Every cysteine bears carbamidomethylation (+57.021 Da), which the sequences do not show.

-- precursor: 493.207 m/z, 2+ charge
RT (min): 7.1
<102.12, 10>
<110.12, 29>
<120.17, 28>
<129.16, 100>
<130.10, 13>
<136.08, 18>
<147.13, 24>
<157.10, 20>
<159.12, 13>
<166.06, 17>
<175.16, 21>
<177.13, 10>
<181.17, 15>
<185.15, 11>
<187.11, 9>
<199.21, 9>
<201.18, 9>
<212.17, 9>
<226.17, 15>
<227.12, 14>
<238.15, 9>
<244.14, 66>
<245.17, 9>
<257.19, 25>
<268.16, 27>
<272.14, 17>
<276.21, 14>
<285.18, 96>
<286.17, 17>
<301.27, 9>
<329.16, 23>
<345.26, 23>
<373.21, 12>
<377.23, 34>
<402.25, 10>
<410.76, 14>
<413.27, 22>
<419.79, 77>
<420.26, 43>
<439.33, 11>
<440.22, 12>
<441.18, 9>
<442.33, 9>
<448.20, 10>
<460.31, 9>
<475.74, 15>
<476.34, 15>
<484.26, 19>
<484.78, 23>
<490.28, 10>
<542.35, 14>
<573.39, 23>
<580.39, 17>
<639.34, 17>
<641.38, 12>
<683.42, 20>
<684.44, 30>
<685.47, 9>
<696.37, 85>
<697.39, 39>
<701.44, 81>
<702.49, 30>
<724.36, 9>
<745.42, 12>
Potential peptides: {"ECGFDTTR": "confident"}
Formula: C39H60N12O16S; Monoisotopic mass: 984.3971 Da; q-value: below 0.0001; Protein match: Precorrin-6y C5,15-methyltransferase (Decarboxylating), CbiE subunit (Nmar_0005, A9A4Z6); Location: 177-184; Species: Nitrosopumilus maritimus; Order taken from the database: E1-C2, F4-D5
Labelled peaks: [(102.12, "a(1)"), (120.17, "immonium F"), (157.10, "y(1)-H2O"), (175.16, "y(1)"), (272.14, "b(2)-H2O"), (276.21, "y(2)"), (329.16, "b(3)-H2O"), (377.23, "y(3)"), (484.26, "p-H2O 2+"), (639.34, "y(5)"), (696.37, "y(6)"), (697.39, "y(6) isotope")]

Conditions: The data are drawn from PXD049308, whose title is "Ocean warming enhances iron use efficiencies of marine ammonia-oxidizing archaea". Sampled organism(s): Nitrosopumilus maritimus SCM1. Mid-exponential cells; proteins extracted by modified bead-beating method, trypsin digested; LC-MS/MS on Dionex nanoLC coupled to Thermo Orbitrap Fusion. The sample: strain: SCM1; material: whole cells; medium: trace metal clean medium with 1 mM ammonia. The proteins were cleaved with trypsin. Measurements were performed with Orbitrap Fusion as the instrument. Low-resolution MS/MS; allow 0.5 m/z on fragment masses.